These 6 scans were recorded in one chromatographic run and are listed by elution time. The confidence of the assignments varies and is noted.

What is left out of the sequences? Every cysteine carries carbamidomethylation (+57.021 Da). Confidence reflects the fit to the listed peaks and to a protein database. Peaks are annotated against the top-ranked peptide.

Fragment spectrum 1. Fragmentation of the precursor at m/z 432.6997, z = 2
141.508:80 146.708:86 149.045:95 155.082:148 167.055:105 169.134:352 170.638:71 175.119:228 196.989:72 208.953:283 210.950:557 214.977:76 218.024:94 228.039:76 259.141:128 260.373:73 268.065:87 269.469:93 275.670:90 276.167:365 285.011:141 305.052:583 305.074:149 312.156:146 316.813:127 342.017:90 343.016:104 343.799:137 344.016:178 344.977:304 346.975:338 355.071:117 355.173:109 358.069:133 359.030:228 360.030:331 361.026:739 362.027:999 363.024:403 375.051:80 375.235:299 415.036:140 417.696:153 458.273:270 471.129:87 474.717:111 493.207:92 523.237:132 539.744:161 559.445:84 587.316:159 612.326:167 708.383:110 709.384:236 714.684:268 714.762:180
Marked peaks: nothing assigned
Matches: unknown
Precursor neutral mass: 863.385 Da

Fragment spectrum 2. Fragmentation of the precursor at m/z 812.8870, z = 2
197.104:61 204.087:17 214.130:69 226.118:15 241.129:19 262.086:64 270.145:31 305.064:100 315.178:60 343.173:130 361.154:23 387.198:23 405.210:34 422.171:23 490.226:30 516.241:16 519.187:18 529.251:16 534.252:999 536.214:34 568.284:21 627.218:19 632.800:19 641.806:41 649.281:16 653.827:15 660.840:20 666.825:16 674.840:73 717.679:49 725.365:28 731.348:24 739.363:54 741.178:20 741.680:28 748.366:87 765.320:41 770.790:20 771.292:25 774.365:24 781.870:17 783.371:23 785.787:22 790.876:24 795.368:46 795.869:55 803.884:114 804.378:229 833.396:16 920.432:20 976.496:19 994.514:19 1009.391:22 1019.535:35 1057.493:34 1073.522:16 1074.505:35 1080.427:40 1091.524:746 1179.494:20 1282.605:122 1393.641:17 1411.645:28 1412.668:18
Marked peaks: nothing assigned
Matches: no confident match
Precursor neutral mass: 1623.759 Da

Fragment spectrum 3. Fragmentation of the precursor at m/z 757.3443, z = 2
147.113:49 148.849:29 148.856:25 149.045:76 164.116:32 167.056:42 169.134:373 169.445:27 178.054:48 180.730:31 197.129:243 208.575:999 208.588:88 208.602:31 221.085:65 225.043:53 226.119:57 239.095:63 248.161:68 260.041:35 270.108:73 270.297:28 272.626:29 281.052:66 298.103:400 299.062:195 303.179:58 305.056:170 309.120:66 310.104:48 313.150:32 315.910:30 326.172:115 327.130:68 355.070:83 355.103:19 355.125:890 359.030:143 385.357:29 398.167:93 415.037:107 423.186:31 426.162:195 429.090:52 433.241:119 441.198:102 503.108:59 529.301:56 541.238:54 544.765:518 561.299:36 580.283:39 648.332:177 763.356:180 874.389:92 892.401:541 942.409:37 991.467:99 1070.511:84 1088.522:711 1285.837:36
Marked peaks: nothing assigned
Matches: no confident match
Precursor neutral mass: 1512.674 Da

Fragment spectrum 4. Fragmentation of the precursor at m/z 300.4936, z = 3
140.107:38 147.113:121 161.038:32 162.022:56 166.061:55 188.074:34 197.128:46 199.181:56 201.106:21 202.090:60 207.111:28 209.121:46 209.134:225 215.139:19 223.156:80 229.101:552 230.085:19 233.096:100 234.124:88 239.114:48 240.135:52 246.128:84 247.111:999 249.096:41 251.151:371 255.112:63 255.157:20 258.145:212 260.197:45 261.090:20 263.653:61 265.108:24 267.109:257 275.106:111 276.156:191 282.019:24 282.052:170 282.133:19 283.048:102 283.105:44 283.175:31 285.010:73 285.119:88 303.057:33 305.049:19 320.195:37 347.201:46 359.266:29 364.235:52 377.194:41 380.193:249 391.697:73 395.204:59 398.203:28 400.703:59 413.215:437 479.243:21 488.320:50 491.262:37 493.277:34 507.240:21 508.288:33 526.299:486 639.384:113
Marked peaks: nothing assigned
Matches: none found
Precursor neutral mass: 898.459 Da

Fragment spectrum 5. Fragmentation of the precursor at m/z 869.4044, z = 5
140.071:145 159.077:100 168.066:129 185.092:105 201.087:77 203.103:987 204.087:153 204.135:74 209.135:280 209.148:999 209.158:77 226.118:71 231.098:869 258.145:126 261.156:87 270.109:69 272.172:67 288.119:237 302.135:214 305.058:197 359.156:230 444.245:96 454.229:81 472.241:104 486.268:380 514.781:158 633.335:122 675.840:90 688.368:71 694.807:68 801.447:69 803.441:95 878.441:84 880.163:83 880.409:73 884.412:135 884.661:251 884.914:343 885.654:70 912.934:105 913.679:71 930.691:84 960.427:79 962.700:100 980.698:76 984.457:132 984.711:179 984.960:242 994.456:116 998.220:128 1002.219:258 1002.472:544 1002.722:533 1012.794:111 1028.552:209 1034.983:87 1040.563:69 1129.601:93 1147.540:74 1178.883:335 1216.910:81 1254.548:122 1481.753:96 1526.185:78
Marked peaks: nothing assigned
Matches: no confident match
Precursor neutral mass: 4341.986 Da

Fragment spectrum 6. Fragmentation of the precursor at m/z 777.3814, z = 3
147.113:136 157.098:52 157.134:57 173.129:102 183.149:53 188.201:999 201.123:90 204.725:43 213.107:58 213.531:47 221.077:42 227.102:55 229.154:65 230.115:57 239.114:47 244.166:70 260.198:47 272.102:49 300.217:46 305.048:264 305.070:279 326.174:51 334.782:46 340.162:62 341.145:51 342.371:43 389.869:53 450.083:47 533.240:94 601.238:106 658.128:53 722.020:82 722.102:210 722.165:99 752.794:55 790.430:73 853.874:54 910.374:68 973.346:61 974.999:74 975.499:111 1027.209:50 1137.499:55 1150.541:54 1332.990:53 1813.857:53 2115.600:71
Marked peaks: nothing assigned
Matches: unidentified
Precursor neutral mass: 2329.122 Da

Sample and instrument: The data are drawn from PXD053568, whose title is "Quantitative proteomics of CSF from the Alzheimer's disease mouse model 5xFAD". Sample organism: Mus musculus. Sample details: material: cerebrospinal fluid. Proteolysis was carried out with trypsin. These are HCD spectra acquired on Q Exactive HF.